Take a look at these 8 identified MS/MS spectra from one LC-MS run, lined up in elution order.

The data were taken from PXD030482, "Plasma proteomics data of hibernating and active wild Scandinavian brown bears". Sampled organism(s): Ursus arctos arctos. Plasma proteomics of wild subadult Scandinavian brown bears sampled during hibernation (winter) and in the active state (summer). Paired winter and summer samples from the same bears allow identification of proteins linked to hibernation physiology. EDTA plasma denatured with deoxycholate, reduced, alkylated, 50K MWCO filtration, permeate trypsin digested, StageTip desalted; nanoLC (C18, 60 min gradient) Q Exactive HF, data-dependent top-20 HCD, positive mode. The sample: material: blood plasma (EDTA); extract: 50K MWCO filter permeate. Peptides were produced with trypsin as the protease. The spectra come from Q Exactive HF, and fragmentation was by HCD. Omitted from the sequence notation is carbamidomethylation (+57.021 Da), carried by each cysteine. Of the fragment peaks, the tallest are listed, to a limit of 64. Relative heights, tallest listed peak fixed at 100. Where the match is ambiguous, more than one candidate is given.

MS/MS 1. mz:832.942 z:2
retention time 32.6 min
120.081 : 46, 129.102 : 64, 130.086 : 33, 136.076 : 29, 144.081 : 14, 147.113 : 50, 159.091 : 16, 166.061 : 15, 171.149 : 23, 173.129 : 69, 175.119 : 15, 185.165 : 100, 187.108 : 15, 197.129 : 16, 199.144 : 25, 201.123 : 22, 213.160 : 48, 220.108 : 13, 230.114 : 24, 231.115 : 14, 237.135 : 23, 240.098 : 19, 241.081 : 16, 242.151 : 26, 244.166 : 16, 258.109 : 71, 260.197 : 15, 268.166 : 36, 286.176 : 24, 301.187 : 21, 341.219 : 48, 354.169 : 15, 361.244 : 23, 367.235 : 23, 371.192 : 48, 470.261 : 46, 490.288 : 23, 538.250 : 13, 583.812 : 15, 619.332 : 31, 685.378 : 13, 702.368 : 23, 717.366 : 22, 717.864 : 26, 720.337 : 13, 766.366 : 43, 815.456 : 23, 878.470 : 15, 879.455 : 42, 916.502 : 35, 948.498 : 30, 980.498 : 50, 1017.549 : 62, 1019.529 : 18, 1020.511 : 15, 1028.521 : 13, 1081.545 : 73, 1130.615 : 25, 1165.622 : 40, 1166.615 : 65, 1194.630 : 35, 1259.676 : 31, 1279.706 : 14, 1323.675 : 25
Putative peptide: VIQELTTLM(ox)EETLK with an M+1 precursor (90%)
Formula: C72H126N16O26S | Residues whose order the peaks leave open: V1-I2
Fragment matches:
120.081 : 46 [?], 129.102 : 64 [y1-H2O], 130.086 : 33 [y1-NH3], 136.076 : 29 [?], 144.081 : 14 [?], 147.113 : 50 [y1], 159.091 : 16 [?], 166.061 : 15 [?], 171.149 : 23 [?], 173.129 : 69 [?], 175.119 : 15 [?], 185.165 : 100 [a2], 187.108 : 15 [?], 197.129 : 16 [?], 199.144 : 25 [?], 201.123 : 22 [?], 213.160 : 48 [b2], 220.108 : 13 [?], 230.114 : 24 [?], 231.115 : 14 [?], 237.135 : 23 [?], 240.098 : 19 [?], 241.081 : 16 [?], 242.151 : 26 [?], 244.166 : 16 [?], 258.109 : 71 [?], 260.197 : 15 [y2], 268.166 : 36 [?], 286.176 : 24 [?], 301.187 : 21 [?], 341.219 : 48 [b3], 354.169 : 15 [?], 361.244 : 23 [y3], 367.235 : 23 [?], 371.192 : 48 [int(IQE)], 470.261 : 46 [b4], 490.288 : 23 [y4], 538.250 : 13 [?], 583.812 : 15 [?], 619.332 : 31 [y5], 685.378 : 13 [?], 702.368 : 23 [y6-CH4SO], 717.366 : 22 [y12-H2O 2+], 717.864 : 26 [y12-H2O 2+ 13C], 720.337 : 13 [?], 766.366 : 43 [y6], 815.456 : 23 [y7-CH4SO], 878.470 : 15 [?], 879.455 : 42 [y7], 916.502 : 35 [y8-CH4SO], 948.498 : 30 [?], 980.498 : 50 [y8], 1017.549 : 62 [y9-CH4SO], 1019.529 : 18 [?], 1020.511 : 15 [?], 1028.521 : 13 [?], 1081.545 : 73 [y9], 1130.615 : 25 [?], 1165.622 : 40 [?], 1166.615 : 65 [?], 1194.630 : 35 [y10], 1259.676 : 31 [y11-CH4SO], 1279.706 : 14 [?], 1323.675 : 25 [y11]

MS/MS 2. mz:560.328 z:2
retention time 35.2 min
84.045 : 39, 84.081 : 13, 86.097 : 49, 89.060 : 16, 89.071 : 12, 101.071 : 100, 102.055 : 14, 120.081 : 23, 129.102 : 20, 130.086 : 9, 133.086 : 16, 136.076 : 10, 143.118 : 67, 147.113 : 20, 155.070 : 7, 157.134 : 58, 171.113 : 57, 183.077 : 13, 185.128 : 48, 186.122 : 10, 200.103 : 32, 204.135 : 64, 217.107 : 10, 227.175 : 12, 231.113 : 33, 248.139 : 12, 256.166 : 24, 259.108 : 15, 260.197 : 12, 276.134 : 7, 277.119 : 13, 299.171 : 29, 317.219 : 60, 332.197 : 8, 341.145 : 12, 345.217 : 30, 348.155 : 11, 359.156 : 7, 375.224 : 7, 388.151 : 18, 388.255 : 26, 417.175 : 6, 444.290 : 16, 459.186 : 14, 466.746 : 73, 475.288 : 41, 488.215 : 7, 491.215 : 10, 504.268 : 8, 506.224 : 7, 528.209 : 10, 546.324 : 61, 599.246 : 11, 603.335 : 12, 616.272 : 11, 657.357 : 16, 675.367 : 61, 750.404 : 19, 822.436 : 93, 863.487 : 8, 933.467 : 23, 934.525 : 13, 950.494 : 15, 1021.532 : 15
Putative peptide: ALALFVEDIK with an M+1 precursor (99%)
Formula: C53H87N11O15 | Residues whose order the peaks leave open: A1-L2
Fragment matches:
84.045 : 39 [imm E-H2O], 84.081 : 13 [imm K-NH3], 86.097 : 49 [imm L/I], 89.060 : 16 [?], 89.071 : 12 [?], 101.071 : 100 [?], 102.055 : 14 [imm E], 120.081 : 23 [imm F], 129.102 : 20 [y1-H2O], 130.086 : 9 [y1-NH3], 133.086 : 16 [?], 136.076 : 10 [?], 143.118 : 67 [?], 147.113 : 20 [y1], 155.070 : 7 [?], 157.134 : 58 [a2], 171.113 : 57 [?], 183.077 : 13 [?], 185.128 : 48 [b2], 186.122 : 10 [?], 200.103 : 32 [?], 204.135 : 64 [?], 217.107 : 10 [?], 227.175 : 12 [?], 231.113 : 33 [?], 248.139 : 12 [?], 256.166 : 24 [b3], 259.108 : 15 [?], 260.197 : 12 [y2], 276.134 : 7 [?], 277.119 : 13 [?], 299.171 : 29 [?], 317.219 : 60 [?], 332.197 : 8 [?], 341.145 : 12 [?], 345.217 : 30 [?], 348.155 : 11 [?], 359.156 : 7 [?], 375.224 : 7 [y3], 388.151 : 18 [?], 388.255 : 26 [?], 417.175 : 6 [?], 444.290 : 16 [?], 459.186 : 14 [?], 466.746 : 73 [?], 475.288 : 41 [?], 488.215 : 7 [?], 491.215 : 10 [?], 504.268 : 8 [y4], 506.224 : 7 [?], 528.209 : 10 [?], 546.324 : 61 [?], 599.246 : 11 [?], 603.335 : 12 [y5], 616.272 : 11 [?], 657.357 : 16 [?], 675.367 : 61 [?], 750.404 : 19 [y6], 822.436 : 93 [?], 863.487 : 8 [y7], 933.467 : 23 [?], 934.525 : 13 [y8], 950.494 : 15 [?], 1021.532 : 15 [?]

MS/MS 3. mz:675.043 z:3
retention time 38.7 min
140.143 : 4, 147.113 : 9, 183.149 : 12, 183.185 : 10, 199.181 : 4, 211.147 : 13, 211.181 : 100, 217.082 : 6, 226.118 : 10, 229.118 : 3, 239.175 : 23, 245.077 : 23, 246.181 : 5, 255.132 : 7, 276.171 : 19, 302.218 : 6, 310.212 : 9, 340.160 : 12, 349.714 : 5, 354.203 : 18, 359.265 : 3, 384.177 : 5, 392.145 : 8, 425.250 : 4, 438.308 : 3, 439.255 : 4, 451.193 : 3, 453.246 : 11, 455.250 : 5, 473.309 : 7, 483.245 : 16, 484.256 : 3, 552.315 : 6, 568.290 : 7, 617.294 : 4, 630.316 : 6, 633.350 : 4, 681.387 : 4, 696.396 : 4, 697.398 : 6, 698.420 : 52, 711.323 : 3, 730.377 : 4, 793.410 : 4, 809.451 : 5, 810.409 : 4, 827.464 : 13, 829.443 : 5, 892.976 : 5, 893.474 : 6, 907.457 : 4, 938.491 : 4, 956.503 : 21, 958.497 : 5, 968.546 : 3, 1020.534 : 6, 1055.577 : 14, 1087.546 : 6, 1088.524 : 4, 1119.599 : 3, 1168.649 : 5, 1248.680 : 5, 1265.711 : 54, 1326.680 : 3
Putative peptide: (+26)-VLDEFKPLVEEPQNLVK (90%)
Residues whose order the peaks leave open: P12-Q13
Fragment matches:
140.143 : 4 [?], 147.113 : 9 [y1], 183.149 : 12 [?], 183.185 : 10 [?], 199.181 : 4 [?], 211.147 : 13 [?], 211.181 : 100 [a2], 217.082 : 6 [int(DE-CO)], 226.118 : 10 [int(PQ)], 229.118 : 3 [int(LD)], 239.175 : 23 [b2], 245.077 : 23 [int(DE)], 246.181 : 5 [y2], 255.132 : 7 [?], 276.171 : 19 [int(FK)], 302.218 : 6 [?], 310.212 : 9 [int(PLV)], 340.160 : 12 [int(PQN)], 349.714 : 5 [y6 2+], 354.203 : 18 [b3], 359.265 : 3 [y3], 384.177 : 5 [?], 392.145 : 8 [int(DEF)], 425.250 : 4 [?], 438.308 : 3 [int(KPLV)], 439.255 : 4 [int(PLVE)], 451.193 : 3 [?], 453.246 : 11 [int(PQNL)], 455.250 : 5 [a4], 473.309 : 7 [y4], 483.245 : 16 [b4], 484.256 : 3 [?], 552.315 : 6 [int(PQNLV)], 568.290 : 7 [?], 617.294 : 4 [?], 630.316 : 6 [b5], 633.350 : 4 [y16 3+], 681.387 : 4 [y6-NH3], 696.396 : 4 [?], 697.398 : 6 [?], 698.420 : 52 [y6], 711.323 : 3 [?], 730.377 : 4 [?], 793.410 : 4 [?], 809.451 : 5 [y7-H2O], 810.409 : 4 [?], 827.464 : 13 [y7], 829.443 : 5 [?], 892.976 : 5 [y15 2+], 893.474 : 6 [y15 2+ 13C], 907.457 : 4 [?], 938.491 : 4 [y8-H2O], 956.503 : 21 [y8], 958.497 : 5 [?], 968.546 : 3 [b8], 1020.534 : 6 [?], 1055.577 : 14 [y9], 1087.546 : 6 [?], 1088.524 : 4 [?], 1119.599 : 3 [?], 1168.649 : 5 [y10], 1248.680 : 5 [y11-NH3], 1265.711 : 54 [y11], 1326.680 : 3 [?]

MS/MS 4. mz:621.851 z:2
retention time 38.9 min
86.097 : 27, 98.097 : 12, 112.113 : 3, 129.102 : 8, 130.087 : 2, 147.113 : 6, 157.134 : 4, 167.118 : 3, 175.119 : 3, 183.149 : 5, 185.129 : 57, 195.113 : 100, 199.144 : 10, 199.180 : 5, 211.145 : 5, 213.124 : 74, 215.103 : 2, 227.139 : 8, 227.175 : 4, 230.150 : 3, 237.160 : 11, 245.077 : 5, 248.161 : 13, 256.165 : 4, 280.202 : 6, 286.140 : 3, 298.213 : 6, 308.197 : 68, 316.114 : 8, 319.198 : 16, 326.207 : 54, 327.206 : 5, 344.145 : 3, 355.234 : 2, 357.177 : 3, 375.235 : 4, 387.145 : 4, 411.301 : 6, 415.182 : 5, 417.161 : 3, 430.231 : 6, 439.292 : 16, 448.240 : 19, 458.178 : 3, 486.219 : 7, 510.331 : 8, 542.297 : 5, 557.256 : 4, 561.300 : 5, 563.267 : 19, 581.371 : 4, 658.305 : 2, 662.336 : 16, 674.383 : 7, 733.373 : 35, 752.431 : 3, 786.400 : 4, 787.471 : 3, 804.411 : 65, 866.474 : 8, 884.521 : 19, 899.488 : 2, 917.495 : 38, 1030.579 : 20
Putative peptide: (+26)-VSLLAAVDEATK (90%)
Source protein: Apolipoprotein A-I (APOA1, A0A452S0P0) | Residues whose order the peaks leave open: V1-S2
Fragment matches:
86.097 : 27 [imm L/I], 98.097 : 12 [a1], 112.113 : 3 [?], 129.102 : 8 [y1-H2O], 130.087 : 2 [y1-NH3], 147.113 : 6 [y1], 157.134 : 4 [?], 167.118 : 3 [?], 175.119 : 3 [?], 183.149 : 5 [?], 185.129 : 57 [a2], 195.113 : 100 [b2-H2O], 199.144 : 10 [?], 199.180 : 5 [int(LL-CO)], 211.145 : 5 [?], 213.124 : 74 [b2], 215.103 : 2 [int(VD)], 227.139 : 8 [?], 227.175 : 4 [int(LL)], 230.150 : 3 [y2-H2O], 237.160 : 11 [?], 245.077 : 5 [int(DE)], 248.161 : 13 [y2], 256.165 : 4 [int(LAA)], 280.202 : 6 [?], 286.140 : 3 [int(AVD)], 298.213 : 6 [a3], 308.197 : 68 [b3-H2O], 316.114 : 8 [int(DEA)], 319.198 : 16 [y3], 326.207 : 54 [b3], 327.206 : 5 [?], 344.145 : 3 [int(VDE)], 355.234 : 2 [int(LAAV)], 357.177 : 3 [int(AAVD)], 375.235 : 4 [?], 387.145 : 4 [?], 411.301 : 6 [?], 415.182 : 5 [int(AVDE)], 417.161 : 3 [int(DEAT)], 430.231 : 6 [y4-H2O], 439.292 : 16 [b4], 448.240 : 19 [y4], 458.178 : 3 [?], 486.219 : 7 [?], 510.331 : 8 [b5], 542.297 : 5 [?], 557.256 : 4 [?], 561.300 : 5 [?], 563.267 : 19 [y5], 581.371 : 4 [b6], 658.305 : 2 [?], 662.336 : 16 [y6], 674.383 : 7 [?], 733.373 : 35 [y7], 752.431 : 3 [?], 786.400 : 4 [y8-H2O], 787.471 : 3 [?], 804.411 : 65 [y8], 866.474 : 8 [?], 884.521 : 19 [?], 899.488 : 2 [y9-H2O], 917.495 : 38 [y9], 1030.579 : 20 [y10]

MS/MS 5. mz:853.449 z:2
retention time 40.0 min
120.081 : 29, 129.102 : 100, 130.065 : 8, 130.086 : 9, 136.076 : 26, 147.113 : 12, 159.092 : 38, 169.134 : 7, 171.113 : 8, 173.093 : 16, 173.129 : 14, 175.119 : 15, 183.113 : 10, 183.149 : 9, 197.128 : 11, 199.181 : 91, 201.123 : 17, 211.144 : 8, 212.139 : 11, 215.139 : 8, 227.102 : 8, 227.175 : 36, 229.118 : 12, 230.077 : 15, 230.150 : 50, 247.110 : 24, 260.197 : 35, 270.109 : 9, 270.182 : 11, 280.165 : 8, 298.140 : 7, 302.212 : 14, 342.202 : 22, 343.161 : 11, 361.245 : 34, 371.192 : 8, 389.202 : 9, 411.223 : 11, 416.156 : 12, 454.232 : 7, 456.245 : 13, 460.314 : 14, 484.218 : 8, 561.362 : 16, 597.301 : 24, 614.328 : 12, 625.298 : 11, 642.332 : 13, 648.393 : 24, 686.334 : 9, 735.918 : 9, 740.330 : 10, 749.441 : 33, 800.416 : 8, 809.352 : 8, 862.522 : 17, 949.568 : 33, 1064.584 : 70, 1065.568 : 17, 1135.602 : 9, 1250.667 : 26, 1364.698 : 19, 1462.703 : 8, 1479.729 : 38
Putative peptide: LLDNWDSLTSTVTKL (90%)
Formula: C76H124N18O26 | Specificity: one end was not made by the enzyme | Residues whose order the peaks leave open: D6-S7, K14-L15
Fragment matches:
120.081 : 29 [?], 129.102 : 100 [?], 130.065 : 8 [?], 130.086 : 9 [?], 136.076 : 26 [?], 147.113 : 12 [?], 159.092 : 38 [imm W], 169.134 : 7 [?], 171.113 : 8 [?], 173.093 : 16 [?], 173.129 : 14 [int(SL-CO)], 175.119 : 15 [?], 183.113 : 10 [int(SL-H2O)], 183.149 : 9 [?], 197.128 : 11 [int(LT-H2O)], 199.181 : 91 [a2], 201.123 : 17 [int(SL)], 211.144 : 8 [?], 212.139 : 11 [int(TK-H2O)], 215.139 : 8 [int(LT)], 227.102 : 8 [?], 227.175 : 36 [b2], 229.118 : 12 [int(LD)], 230.077 : 15 [int(DN)], 230.150 : 50 [int(TK)], 247.110 : 24 [?], 260.197 : 35 [y2], 270.109 : 9 [?], 270.182 : 11 [?], 280.165 : 8 [?], 298.140 : 7 [?], 302.212 : 14 [?], 342.202 : 22 [b3], 343.161 : 11 [int(LDN)], 361.245 : 34 [y3], 371.192 : 8 [?], 389.202 : 9 [int(SLTS)], 411.223 : 11 [?], 416.156 : 12 [int(DNW)], 454.232 : 7 [?], 456.245 : 13 [b4], 460.314 : 14 [y4], 484.218 : 8 [?], 561.362 : 16 [y5], 597.301 : 24 [?], 614.328 : 12 [?], 625.298 : 11 [b5-NH3], 642.332 : 13 [?], 648.393 : 24 [y6], 686.334 : 9 [?], 735.918 : 9 [?], 740.330 : 10 [b6-NH3], 749.441 : 33 [y7], 800.416 : 8 [?], 809.352 : 8 [?], 862.522 : 17 [y8], 949.568 : 33 [?], 1064.584 : 70 [y10], 1065.568 : 17 [?], 1135.602 : 9 [?], 1250.667 : 26 [y11], 1364.698 : 19 [y12], 1462.703 : 8 [y13-NH3], 1479.729 : 38 [y13]

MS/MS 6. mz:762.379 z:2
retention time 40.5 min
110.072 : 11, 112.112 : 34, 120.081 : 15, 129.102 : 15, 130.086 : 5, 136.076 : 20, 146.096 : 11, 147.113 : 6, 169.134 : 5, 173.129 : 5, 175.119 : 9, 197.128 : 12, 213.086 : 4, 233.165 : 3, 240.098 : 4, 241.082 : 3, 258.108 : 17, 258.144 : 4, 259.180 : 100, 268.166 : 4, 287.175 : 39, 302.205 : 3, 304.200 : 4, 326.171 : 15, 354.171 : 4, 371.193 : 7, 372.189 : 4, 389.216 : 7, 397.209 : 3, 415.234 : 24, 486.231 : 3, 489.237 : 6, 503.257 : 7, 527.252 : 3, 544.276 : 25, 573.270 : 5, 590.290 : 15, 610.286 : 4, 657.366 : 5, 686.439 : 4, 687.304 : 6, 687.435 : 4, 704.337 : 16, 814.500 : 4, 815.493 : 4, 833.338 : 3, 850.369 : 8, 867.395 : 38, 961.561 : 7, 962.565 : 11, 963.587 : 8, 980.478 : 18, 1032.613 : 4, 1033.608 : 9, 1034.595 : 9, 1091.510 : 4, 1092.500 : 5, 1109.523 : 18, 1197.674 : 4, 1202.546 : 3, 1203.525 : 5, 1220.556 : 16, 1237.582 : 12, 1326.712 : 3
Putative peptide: (+26)-FLQEIYNSNNQK (85%) / another sequence or form (15%)
Residues whose order the peaks leave open: F1-L2, N10-Q11
Fragment matches:
110.072 : 11 [?], 112.112 : 34 [?], 120.081 : 15 [imm F], 129.102 : 15 [y1-H2O], 130.086 : 5 [y1-NH3], 136.076 : 20 [imm Y], 146.096 : 11 [a1], 147.113 : 6 [y1], 169.134 : 5 [?], 173.129 : 5 [?], 175.119 : 9 [?], 197.128 : 12 [?], 213.086 : 4 [?], 233.165 : 3 [?], 240.098 : 4 [int(QE-H2O)], 241.082 : 3 [?], 258.108 : 17 [int(QE)], 258.144 : 4 [y2-NH3], 259.180 : 100 [a2], 268.166 : 4 [?], 287.175 : 39 [b2], 302.205 : 3 [?], 304.200 : 4 [?], 326.171 : 15 [?], 354.171 : 4 [?], 371.193 : 7 [int(LQE)], 372.189 : 4 [y3-NH3], 389.216 : 7 [y3], 397.209 : 3 [?], 415.234 : 24 [b3], 486.231 : 3 [y4-NH3], 489.237 : 6 [?], 503.257 : 7 [y4], 527.252 : 3 [b4-NH3], 544.276 : 25 [b4], 573.270 : 5 [?], 590.290 : 15 [y5], 610.286 : 4 [y10-H2O 2+], 657.366 : 5 [b5], 686.439 : 4 [?], 687.304 : 6 [y6-NH3], 687.435 : 4 [?], 704.337 : 16 [y6], 814.500 : 4 [?], 815.493 : 4 [?], 833.338 : 3 [?], 850.369 : 8 [y7-NH3], 867.395 : 38 [y7], 961.561 : 7 [?], 962.565 : 11 [?], 963.587 : 8 [?], 980.478 : 18 [y8], 1032.613 : 4 [?], 1033.608 : 9 [?], 1034.595 : 9 [?], 1091.510 : 4 [y9-H2O], 1092.500 : 5 [y9-NH3], 1109.523 : 18 [y9], 1197.674 : 4 [?], 1202.546 : 3 [?], 1203.525 : 5 [?], 1220.556 : 16 [y10-NH3], 1237.582 : 12 [y10], 1326.712 : 3 [?]

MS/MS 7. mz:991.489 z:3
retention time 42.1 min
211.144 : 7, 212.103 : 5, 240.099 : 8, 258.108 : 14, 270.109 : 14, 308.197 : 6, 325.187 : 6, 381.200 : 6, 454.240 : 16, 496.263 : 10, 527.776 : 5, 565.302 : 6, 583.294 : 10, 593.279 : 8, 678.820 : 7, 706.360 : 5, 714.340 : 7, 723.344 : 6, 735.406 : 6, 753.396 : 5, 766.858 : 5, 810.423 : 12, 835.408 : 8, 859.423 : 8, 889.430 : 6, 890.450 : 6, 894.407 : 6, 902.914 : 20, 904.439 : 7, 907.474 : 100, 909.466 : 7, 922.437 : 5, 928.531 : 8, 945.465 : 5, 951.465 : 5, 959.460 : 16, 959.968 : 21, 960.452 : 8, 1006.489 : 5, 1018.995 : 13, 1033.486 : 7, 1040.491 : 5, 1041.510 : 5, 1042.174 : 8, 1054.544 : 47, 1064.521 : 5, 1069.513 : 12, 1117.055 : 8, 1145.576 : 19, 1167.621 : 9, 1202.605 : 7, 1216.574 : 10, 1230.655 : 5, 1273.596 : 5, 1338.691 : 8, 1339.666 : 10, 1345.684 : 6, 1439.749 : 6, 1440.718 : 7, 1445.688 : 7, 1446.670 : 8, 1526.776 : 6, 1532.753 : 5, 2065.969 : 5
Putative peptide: SRHPDLESFFGTASTGNIFPGGLSPSHR with an M+1 precursor (99%)
Formula: C131H195N39O41 | Residues whose order the peaks leave open: S1-H3, P4-D5, T12-A13, G16-N17, G22-L23, P25-R28
Fragment matches:
211.144 : 7 [?], 212.103 : 5 [int(PGG)], 240.099 : 8 [?], 258.108 : 14 [?], 270.109 : 14 [?], 308.197 : 6 [?], 325.187 : 6 [int(PGGL)], 381.200 : 6 [b3], 454.240 : 16 [y9 2+], 496.263 : 10 [y4], 527.776 : 5 [y10 2+], 565.302 : 6 [?], 583.294 : 10 [y5], 593.279 : 8 [b5], 678.820 : 7 [b12-H2O 2+], 706.360 : 5 [b6], 714.340 : 7 [b13-H2O 2+], 723.344 : 6 [b13 2+], 735.406 : 6 [?], 753.396 : 5 [y7], 766.858 : 5 [b14 2+], 810.423 : 12 [y8], 835.408 : 8 [b7], 859.423 : 8 [?], 889.430 : 6 [?], 890.450 : 6 [y9-NH3], 894.407 : 6 [b17-NH3 2+], 902.914 : 20 [b17 2+], 904.439 : 7 [?], 907.474 : 100 [y9], 909.466 : 7 [?], 922.437 : 5 [b8], 928.531 : 8 [?], 945.465 : 5 [?], 951.465 : 5 [?], 959.460 : 16 [b18 2+], 959.968 : 21 [b18 2+ 13C], 960.452 : 8 [?], 1006.489 : 5 [?], 1018.995 : 13 [?], 1033.486 : 7 [?], 1040.491 : 5 [?], 1041.510 : 5 [a9], 1042.174 : 8 [?], 1054.544 : 47 [y10], 1064.521 : 5 [?], 1069.513 : 12 [b9], 1117.055 : 8 [?], 1145.576 : 19 [?], 1167.621 : 9 [y11], 1202.605 : 7 [?], 1216.574 : 10 [b10], 1230.655 : 5 [?], 1273.596 : 5 [b11], 1338.691 : 8 [y13], 1339.666 : 10 [?], 1345.684 : 6 [?], 1439.749 : 6 [y14], 1440.718 : 7 [?], 1445.688 : 7 [b13], 1446.670 : 8 [?], 1526.776 : 6 [y15], 1532.753 : 5 [?], 2065.969 : 5 [?]

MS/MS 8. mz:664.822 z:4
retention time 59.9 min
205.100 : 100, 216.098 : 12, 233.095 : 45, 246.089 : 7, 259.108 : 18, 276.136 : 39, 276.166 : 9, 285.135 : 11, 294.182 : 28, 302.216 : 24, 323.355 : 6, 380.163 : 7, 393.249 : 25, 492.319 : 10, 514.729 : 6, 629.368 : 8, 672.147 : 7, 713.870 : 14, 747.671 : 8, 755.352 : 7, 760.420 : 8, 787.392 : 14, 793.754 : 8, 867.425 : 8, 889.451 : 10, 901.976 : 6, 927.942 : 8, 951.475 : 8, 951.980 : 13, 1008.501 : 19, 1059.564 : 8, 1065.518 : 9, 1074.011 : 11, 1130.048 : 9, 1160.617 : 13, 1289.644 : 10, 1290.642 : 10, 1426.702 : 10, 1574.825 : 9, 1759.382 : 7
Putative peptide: TMFQMNTNLFHETGLEMHVVFK with an M+2 precursor (99%)
Formula: C119H180N30O33S3 | Residues whose order the peaks leave open: T1-M2, T7-L9, G14-L15, F21-K22
Fragment matches:
205.100 : 100 [a2], 216.098 : 12 [int(NT)], 233.095 : 45 [b2], 246.089 : 7 [int(MN)], 259.108 : 18 [?], 276.136 : 39 [int(FQ)], 276.166 : 9 [?], 285.135 : 11 [int(FH)], 294.182 : 28 [y2], 302.216 : 24 [?], 323.355 : 6 [?], 380.163 : 7 [b3], 393.249 : 25 [y3], 492.319 : 10 [y4], 514.729 : 6 [?], 629.368 : 8 [y5], 672.147 : 7 [?], 713.870 : 14 [y12 2+], 747.671 : 8 [?], 755.352 : 7 [?], 760.420 : 8 [y6], 787.392 : 14 [y13 2+], 793.754 : 8 [?], 867.425 : 8 [?], 889.451 : 10 [y7], 901.976 : 6 [?], 927.942 : 8 [?], 951.475 : 8 [y16 2+], 951.980 : 13 [y16 2+ 13C], 1008.501 : 19 [y17 2+], 1059.564 : 8 [y9], 1065.518 : 9 [y18-NH3 2+], 1074.011 : 11 [y18 2+], 1130.048 : 9 [?], 1160.617 : 13 [y10], 1289.644 : 10 [y11], 1290.642 : 10 [y11 13C], 1426.702 : 10 [y12], 1574.825 : 9 [?], 1759.382 : 7 [?]